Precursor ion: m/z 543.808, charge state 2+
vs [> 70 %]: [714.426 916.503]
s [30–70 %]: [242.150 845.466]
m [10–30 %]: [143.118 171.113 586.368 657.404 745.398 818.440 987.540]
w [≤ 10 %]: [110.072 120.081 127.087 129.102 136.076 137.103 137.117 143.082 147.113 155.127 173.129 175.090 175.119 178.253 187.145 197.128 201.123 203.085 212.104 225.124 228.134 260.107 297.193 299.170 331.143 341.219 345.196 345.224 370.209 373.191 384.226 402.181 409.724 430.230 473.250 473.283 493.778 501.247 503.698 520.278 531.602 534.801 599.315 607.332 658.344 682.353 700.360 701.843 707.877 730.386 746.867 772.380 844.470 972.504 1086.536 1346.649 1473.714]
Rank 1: VAAMGALQGLR [secure, 99%]
Theoretical neutral mass: 1085.6015 Da
Explained intensity: 74%
Backbone bonds with an ion: 9 of 10
Neutral mass: 1085.601 Da
Stretches of unproven order: G9-L10
Ion assignments:
143.082 → int AA
143.118 → a2
171.113 → b2
175.090 → int AM-CO
175.119 → y1
203.085 → int AM
242.150 → b3
260.107 → int AMG
299.170 → int LQG
331.143 → int AAMG
345.196 → a4
345.224 → y3
370.209 → int GALQ
373.191 → b4
473.283 → y4
501.247 → b6
534.801 → precursor-H2O^2+
586.368 → y5
657.404 → y6
714.426 → y7
845.466 → y8
916.503 → y9
987.540 → y10

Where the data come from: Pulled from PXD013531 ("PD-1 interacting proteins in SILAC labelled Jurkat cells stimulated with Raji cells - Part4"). Source species: Homo sapiens. Protease: trypsin. MS/MS acquired on Orbitrap Fusion Lumos. Peaks come from MaxQuant's processed lists, in which most multiply charged fragments are given as 1+.